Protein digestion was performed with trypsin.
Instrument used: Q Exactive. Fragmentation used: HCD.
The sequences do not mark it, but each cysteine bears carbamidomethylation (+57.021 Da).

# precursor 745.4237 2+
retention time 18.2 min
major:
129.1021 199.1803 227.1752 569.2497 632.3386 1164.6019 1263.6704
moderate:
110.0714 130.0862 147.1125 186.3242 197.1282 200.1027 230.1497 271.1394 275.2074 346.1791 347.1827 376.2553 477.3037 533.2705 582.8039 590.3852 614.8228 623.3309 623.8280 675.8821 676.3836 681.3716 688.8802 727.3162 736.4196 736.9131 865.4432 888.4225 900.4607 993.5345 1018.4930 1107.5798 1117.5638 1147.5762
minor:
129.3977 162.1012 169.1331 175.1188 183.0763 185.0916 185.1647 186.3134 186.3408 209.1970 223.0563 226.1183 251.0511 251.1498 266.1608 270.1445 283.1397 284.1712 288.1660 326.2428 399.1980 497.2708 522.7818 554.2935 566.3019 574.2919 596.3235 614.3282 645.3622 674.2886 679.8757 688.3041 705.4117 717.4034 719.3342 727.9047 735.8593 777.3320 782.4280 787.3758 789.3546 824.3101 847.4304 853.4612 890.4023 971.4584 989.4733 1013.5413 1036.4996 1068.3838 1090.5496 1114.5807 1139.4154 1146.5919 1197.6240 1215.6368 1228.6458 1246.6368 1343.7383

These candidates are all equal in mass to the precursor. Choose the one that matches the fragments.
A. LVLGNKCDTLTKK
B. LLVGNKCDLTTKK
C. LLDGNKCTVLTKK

Option B, LLVGNKCDLTTKK. Per candidate, the matched b and y ions number 18 for A, 23 for B and 10 for C.

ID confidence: 99%
What each peak is: 129.1021 y1-H2O; 130.0862 y1-NH3; 147.1125 y1; 199.1803 a2; 227.1752 b2; 230.1497 int(TK); 271.1394 int(VGN); 275.2074 y2; 326.2428 b3; 376.2553 y3; 477.3037 y4; 497.2708 y8++; 554.2935 y9++; 574.2919 y10-NH3++; 582.8039 y10++; 590.3852 y5; 623.3309 y11-H2O++; 623.8280 y11-NH3++; 632.3386 y11++; 679.8757 y12-H2O++; 688.8802 y12++; 705.4117 y6; 736.4196 p-H2O++; 736.9131 p-NH3++; 847.4304 y7-H2O; 865.4432 y7; 900.4607 b8; 993.5345 y8; 1013.5413 b9; 1090.5496 y9-NH3; 1107.5798 y9; 1114.5807 b10; 1146.5919 y10-H2O; 1147.5762 y10-NH3; 1164.6019 y10; 1197.6240 b11-H2O; 1215.6368 b11; 1246.6368 y11-NH3; 1263.6704 y11; 1343.7383 b12